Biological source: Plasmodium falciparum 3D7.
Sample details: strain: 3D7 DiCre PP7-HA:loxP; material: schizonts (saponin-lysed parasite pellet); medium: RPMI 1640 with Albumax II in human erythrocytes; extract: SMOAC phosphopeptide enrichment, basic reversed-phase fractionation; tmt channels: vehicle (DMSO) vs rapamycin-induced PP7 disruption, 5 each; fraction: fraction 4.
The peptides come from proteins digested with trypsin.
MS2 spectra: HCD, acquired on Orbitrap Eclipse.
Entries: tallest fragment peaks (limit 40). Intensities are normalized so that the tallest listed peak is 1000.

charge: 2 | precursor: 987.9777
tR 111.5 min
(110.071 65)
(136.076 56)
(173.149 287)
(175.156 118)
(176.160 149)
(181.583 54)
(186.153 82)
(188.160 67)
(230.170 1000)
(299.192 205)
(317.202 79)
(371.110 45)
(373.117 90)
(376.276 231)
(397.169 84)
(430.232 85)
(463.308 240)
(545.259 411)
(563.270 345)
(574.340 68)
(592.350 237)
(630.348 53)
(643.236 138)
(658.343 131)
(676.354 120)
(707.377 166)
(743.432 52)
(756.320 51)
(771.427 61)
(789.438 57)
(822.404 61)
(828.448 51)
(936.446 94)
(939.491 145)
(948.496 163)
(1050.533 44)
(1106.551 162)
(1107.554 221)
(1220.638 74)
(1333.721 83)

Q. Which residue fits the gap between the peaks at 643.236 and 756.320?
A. Here the gap is 113.084, a match for leucine or isoleucine (L/I) with its residue mass of 113.084.

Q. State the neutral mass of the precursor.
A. Multiplying (m/z − 1.00728) by 2 gives a neutral mass of 1973.941 Da.

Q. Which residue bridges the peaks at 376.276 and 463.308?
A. They sit 87.032 apart, and that matches serine (S) (residue mass 87.032).

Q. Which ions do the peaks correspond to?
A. y1 (376.276) | y2 (463.308) | y3 (592.350) | y4 (707.377) | y5 (822.404) | y6 (936.446) | y8 (1106.551) | b1 (397.169) | b3 (643.236) | b4 (756.320) | y3-H2O (574.340) | b2-H3PO4 (430.232) | b3-H3PO4 (545.259) | b4-H3PO4 (658.343) | b5-H3PO4 (771.427) | b6-H3PO4 (828.448) | cleaved tag (230.170) | y8 isotope (1107.554)

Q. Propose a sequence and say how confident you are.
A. (tmt)-S(ph)MDLIGLNDDESK(tmt)
Est. probability: 99%